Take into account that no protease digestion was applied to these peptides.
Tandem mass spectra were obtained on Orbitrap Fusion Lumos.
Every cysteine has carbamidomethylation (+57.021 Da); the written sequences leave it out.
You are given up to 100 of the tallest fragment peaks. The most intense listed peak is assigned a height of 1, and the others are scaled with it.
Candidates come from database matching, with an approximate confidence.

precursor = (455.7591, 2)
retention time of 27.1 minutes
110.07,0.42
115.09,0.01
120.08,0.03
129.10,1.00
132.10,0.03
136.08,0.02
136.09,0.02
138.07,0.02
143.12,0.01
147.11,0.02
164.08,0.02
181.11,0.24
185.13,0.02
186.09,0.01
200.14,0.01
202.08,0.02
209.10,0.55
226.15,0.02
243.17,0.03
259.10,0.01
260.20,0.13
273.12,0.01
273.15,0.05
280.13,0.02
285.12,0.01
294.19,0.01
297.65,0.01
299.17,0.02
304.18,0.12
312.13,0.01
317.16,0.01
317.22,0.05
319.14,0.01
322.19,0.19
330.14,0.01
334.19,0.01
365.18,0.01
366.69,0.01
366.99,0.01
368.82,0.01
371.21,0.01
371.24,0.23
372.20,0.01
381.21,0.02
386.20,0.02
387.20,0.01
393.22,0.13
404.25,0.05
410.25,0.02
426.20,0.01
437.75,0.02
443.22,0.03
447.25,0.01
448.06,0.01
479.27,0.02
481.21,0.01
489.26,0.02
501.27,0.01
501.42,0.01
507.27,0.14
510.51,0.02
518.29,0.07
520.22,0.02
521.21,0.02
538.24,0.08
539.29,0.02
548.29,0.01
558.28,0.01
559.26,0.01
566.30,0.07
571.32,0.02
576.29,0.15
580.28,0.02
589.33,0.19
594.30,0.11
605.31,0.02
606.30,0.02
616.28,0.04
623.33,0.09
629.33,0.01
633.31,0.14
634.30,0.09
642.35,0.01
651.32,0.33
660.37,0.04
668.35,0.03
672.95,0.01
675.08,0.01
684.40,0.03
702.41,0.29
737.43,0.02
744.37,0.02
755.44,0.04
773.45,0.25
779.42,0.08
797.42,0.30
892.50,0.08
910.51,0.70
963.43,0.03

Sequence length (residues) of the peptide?
A total of 9 residues.

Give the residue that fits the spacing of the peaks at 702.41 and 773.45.
They sit 71.04 apart, and that matches alanine (A) (residue mass 71.04).

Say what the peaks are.
p at 910.51, b2 at 209.10, immonium H at 110.07, b7 at 651.32, y7 at 702.41, y8 at 773.45, a2 at 181.11, b3 at 322.19, y6 at 589.33, b6-H2O at 576.29, b5 at 507.27, b7-H2O at 633.31, y2 at 260.20, b4 at 393.22, b3-H2O at 304.18, b6 at 594.30, b7-NH3 at 634.30, a7 at 623.33, b8 at 779.42, a6 at 566.30, y5 at 518.29, y3 at 317.22, y4 at 404.25, int SGK at 273.15, y8-H2O at 755.44, y1 at 132.10, y7-H2O at 684.40, y2-NH3 at 243.17, y6-H2O at 571.32, int AI at 185.13, int IANS at 386.20, int NS at 202.08, b8-H2O(2+) at 381.21, a5 at 479.27, b5-H2O at 489.26, int IAN at 299.17, int ANSG at 330.14, a3 at 294.19, int ANS at 273.12, int NSG at 259.10, y5-NH3 at 501.27, b7-H2O(2+) at 317.16, int AN at 186.09, int NSGK at 387.20, b6(2+) at 297.65

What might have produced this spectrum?
HAIANSGKL (confident, 99%)

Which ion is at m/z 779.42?
Ion: b8. m/z: 779.42. Corresponds to the first 8 residues (HAIANSGK), charge 1+.

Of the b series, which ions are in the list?
b2, b3, b4, b5, b6, b7 and b8.

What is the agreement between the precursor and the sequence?
From the calculated m/z, 455.7589, an error of +0.5 ppm follows.